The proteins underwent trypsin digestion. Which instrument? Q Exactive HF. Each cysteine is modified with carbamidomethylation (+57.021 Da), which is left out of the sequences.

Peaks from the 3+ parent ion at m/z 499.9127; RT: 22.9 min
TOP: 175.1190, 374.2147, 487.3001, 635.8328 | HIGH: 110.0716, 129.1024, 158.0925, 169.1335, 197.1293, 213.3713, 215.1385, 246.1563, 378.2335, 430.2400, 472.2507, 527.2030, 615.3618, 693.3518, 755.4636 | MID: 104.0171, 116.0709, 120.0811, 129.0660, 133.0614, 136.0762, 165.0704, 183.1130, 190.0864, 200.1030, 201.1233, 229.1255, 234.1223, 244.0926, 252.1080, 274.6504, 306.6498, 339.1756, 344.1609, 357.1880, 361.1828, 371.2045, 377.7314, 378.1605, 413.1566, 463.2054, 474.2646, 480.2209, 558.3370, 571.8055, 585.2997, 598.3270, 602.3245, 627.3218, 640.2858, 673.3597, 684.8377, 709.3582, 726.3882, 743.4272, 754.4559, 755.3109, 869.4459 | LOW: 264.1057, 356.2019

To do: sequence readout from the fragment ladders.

For precursor m/z 499.9127 and charge 3+: neutral mass 1496.716 Da.

y ions in order from the C-terminus, measured from water plus a proton (19.018):
y1 175.1190: +156.1012 = R
y2 246.1563: +71.0373 = A
y3 374.2147: +128.0584 = Q
y4 487.3001: +113.0854 = L/I
y5 615.3618: +128.0617 = Q
Spacing between the final y ion and MH+: 882.36 = a gap, left open

b ions in order from the N-terminus, measured from a proton (1.007):
b(n) 413.1566: +412.1493 = a gap, left open
b(n) 527.2030: +114.0464 = N
b(n) 640.2858: +113.0828 = L/I
b(n) 755.3109: +115.0251 = D

b 755.3109 plus y 615.3618 differs from the neutral mass plus two protons by 128.06 = Q

Together the steps give [gap 412.1493]NLDQQLQAR, with each open stretch written as its mass. Each L may be isoleucine.

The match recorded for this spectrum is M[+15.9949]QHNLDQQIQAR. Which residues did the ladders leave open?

Gap 412.1493 -> M[+15.9949]QH (412.153)
The peptide's calculated mass is 1496.715 Da.

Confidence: 0.99
Labelled peaks: y1 at 175.12, y2 at 246.16, y3 at 374.21, y4 at 487.30, y5 at 615.36, b3 at 413.16, b4 at 527.20, b4(2+) at 264.11, b5 at 640.29, b6 at 755.31, b6(2+) at 378.16, y1-NH3 at 158.09, y2-NH3 at 229.13, y3-H2O at 356.20, y3-NH3 at 357.19, y5-NH3 at 598.33, y6-NH3 at 726.39, b4-CH4SO at 463.21, QA internal at 200.10, DQ internal at 244.09, HN internal at 252.11, HNLD internal at 480.22, immonium H at 110.07